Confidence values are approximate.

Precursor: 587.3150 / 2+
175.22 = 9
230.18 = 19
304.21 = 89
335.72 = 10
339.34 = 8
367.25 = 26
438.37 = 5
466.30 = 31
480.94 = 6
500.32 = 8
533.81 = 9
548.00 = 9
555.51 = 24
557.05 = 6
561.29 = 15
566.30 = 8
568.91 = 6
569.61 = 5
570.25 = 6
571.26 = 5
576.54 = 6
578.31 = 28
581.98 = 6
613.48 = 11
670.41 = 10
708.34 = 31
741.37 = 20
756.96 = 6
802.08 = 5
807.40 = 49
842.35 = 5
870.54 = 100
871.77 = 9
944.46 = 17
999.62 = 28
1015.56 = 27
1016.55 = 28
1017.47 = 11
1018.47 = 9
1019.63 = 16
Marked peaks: y1+ = 175.22, y2+ = 304.21, y5+ = 561.29, y6+ = 708.34, y7+ = 807.40, b1+ = 367.25, b2+ = 466.30, b3+ = 613.48, b4+ = 670.41, b4++ = 335.72, b5+ = 741.37, b6+ = 870.54, b7+ = 999.62, b7++ = 500.32, a1+ = 339.34, a2+ = 438.37, p-H2O++ = 578.31
Sequence: (tmt)-HVFGAEER
Estimated probability: 99%
Modifications: a TMT 6/10/11-plex tag on the N-terminus; Calculated monoisotopic mass: 1172.6141 Da; Precursor error: +1.1 ppm; Bond coverage: 7 of 7; Neutral mass: 1172.615 Da; Order taken from the database: none

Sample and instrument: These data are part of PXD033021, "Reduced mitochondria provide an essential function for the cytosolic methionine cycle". Sample species: Paratrimastix pyriformis. Conditions of this sample: material: cells; tmt channels: differential centrifugation subcellular fractions (LOPIT). Digestion of the proteins employed trypsin. Fragmentation by CID; spectra measured on Orbitrap Fusion. Fragment tolerance: 0.5 m/z.